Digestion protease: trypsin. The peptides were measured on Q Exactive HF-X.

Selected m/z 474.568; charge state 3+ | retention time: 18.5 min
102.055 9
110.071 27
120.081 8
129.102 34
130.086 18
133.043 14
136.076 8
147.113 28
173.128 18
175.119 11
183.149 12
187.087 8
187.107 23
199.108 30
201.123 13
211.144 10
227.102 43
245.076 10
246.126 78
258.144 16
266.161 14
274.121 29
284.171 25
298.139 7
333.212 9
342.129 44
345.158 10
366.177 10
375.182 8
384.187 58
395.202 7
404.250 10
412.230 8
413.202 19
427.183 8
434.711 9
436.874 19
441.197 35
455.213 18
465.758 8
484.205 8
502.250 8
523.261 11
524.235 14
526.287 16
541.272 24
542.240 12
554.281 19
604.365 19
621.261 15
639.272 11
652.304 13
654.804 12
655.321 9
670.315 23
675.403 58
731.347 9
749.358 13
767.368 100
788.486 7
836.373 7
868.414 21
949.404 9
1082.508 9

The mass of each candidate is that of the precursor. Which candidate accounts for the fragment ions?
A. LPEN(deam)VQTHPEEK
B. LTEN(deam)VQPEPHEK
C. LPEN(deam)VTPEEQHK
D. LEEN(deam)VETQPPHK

C: LPEN(deam)VTPEEQHK. The b and y ion matches total 9 for A, 2 for B, 14 for C and 3 for D.

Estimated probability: 0.98
What each peak is: imm(E) at 102.06; imm(H) at 110.07; y_1-H2O at 129.10; y_1-NH3 at 130.09; y_1 at 147.11; a_2 at 183.15; b_2 at 211.14; y_2-H2O at 266.16; y_2 at 284.17; internal-PEN(deam) at 342.13; y_6-H2O^2+ at 375.18; y_6^2+ at 384.19; y_3-NH3 at 395.20; y_3 at 412.23; internal-N(deam)VTP at 413.20; y_7^2+ at 434.71; y_11^3+ at 436.87; internal-PEN(deam)V at 441.20; b_4 at 455.21; internal-PEEQ at 484.21; y_4-H2O at 523.26; a_5 at 526.29; y_4 at 541.27; b_5 at 554.28; internal-PEEQH at 621.26; y_5-H2O at 652.30; y_11^2+ at 654.80; y_5 at 670.32; y_6-H2O at 749.36; y_6 at 767.37; y_7 at 868.41; y_9 at 1082.51